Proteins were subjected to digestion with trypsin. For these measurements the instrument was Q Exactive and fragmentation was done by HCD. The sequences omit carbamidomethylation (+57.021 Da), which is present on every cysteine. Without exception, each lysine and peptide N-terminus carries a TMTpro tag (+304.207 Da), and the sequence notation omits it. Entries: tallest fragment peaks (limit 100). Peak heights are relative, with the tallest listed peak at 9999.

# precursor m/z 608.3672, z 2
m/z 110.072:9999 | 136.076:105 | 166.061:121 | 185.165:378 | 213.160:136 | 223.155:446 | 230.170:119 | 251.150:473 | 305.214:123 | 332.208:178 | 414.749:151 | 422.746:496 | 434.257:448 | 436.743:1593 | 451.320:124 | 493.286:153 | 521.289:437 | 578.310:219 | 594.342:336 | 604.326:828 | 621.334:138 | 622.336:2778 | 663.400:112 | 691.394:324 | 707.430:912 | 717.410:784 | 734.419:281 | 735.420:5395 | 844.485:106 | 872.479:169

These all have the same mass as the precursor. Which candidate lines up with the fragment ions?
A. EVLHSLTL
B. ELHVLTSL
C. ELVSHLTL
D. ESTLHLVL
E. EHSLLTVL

Best fit: D
Count the b and y ions that match: 1 for A, 1 for B, 1 for C, 7 for D and 2 for E.

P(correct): 98%
Fragment ions: [(110.072, "H immonium"), (213.160, "y2-18"), (223.155, "internal LH-28"), (251.150, "internal LH"), (305.214, "cleaved tag"), (434.257, "b1"), (436.743, "b5^2+"), (493.286, "b6^2+"), (521.289, "b2"), (594.342, "a3"), (604.326, "b3-18"), (622.336, "b3"), (707.430, "a4"), (717.410, "b4-18"), (735.420, "b4"), (844.485, "a5"), (872.479, "b5")]